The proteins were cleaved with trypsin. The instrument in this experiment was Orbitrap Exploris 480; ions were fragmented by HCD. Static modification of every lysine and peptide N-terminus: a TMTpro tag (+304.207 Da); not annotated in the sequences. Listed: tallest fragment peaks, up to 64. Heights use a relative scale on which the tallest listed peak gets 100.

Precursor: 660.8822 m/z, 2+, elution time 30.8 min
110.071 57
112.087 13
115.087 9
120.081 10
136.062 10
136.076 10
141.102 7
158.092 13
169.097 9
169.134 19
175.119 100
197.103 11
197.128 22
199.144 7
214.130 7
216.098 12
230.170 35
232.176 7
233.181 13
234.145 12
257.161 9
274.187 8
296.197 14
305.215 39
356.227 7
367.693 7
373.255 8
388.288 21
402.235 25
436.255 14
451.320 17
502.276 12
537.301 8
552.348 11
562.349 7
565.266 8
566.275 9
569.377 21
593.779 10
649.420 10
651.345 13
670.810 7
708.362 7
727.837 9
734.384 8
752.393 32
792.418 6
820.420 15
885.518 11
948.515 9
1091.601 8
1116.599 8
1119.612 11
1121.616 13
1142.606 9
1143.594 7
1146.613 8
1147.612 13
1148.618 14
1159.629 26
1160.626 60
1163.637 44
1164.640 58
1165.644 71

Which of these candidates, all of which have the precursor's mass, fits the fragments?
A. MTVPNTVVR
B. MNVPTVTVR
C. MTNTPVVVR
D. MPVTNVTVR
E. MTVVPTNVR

Answer C: MTNTPVVVR. Counting the matched b and y ions gives 7 for A, 4 for B, 10 for C, 4 for D and 5 for E.

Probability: 99%
Assignments: immonium R-17 = 112.09; y1-17 = 158.09; y1 = 175.12; y2-17 = 257.16; y2 = 274.19; int PVV = 296.20; intact tag = 305.22; y3-17 = 356.23; y3 = 373.26; b1 = 436.26; b2 = 537.30; y5-17 = 552.35; y5 = 569.38; b3 = 651.35; b4-18 = 734.38; b4 = 752.39; y8 = 885.52; b6 = 948.52